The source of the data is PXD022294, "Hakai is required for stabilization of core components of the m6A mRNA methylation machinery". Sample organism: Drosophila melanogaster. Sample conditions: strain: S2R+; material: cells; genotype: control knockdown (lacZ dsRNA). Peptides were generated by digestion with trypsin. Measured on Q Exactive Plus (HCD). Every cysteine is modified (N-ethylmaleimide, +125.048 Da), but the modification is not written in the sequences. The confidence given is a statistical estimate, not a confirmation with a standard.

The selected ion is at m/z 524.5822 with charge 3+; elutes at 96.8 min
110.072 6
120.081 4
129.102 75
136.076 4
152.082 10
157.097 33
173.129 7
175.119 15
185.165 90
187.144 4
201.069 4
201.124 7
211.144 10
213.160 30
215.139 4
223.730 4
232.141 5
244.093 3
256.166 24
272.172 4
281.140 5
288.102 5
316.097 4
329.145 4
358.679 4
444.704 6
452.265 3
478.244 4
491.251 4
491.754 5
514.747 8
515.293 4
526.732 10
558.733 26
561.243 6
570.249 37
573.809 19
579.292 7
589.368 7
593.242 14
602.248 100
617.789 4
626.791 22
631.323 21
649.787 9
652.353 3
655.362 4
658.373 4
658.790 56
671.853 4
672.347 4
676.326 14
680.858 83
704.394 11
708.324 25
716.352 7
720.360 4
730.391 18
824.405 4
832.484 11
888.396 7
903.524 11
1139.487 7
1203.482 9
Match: GVVISCGDHTVM(ox)GR
Chance of being right: 99%
Theoretical neutral mass: 1570.7232 Da
Precursor mass error: +1.0 ppm
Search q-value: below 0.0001
Ion assignments:
110.072 6 immonium H
120.081 4 ?
129.102 75 a2
136.076 4 ?
152.082 10 ?
157.097 33 b2
173.129 7 int IS-CO
175.119 15 y1
185.165 90 ?
187.144 4 ?
201.069 4 ?
201.124 7 int IS
211.144 10 ?
213.160 30 ?
215.139 4 ?
223.730 4 ?
232.141 5 y2
244.093 3 ?
256.166 24 b3
272.172 4 ?
281.140 5 ?
288.102 5 int SC-CO
316.097 4 int SC
329.145 4 ?
358.679 4 y6^2
444.704 6 y8^2
452.265 3 ?
478.244 4 y4
491.251 4 ?
491.754 5 ?
514.747 8 ?
515.293 4 y5-CH4SO
526.732 10 y9-CH4SO^2
558.733 26 y9^2
561.243 6 ?
570.249 37 y10-CH4SO^2
573.809 19 ?
579.292 7 y5
589.368 7 ?
593.242 14 y10-H2O^2
602.248 100 y10^2
617.789 4 ?
626.791 22 y11-CH4SO^2
631.323 21 ?
649.787 9 y11-H2O^2
652.353 3 y6-CH4SO
655.362 4 ?
658.373 4 ?
658.790 56 y11^2
671.853 4 ?
672.347 4 ?
676.326 14 y12-CH4SO^2
680.858 83 ?
704.394 11 ?
708.324 25 y12^2
716.352 7 y6
720.360 4 ?
730.391 18 ?
824.405 4 y8-CH4SO
832.484 11 ?
888.396 7 y8
903.524 11 ?
1139.487 7 y10-CH4SO
1203.482 9 y10
Likely also present: LVVDNEAKDSTLIR (3+), giving b2 213.160, y5 589.368, y6 704.394, y7 832.484, y8 903.524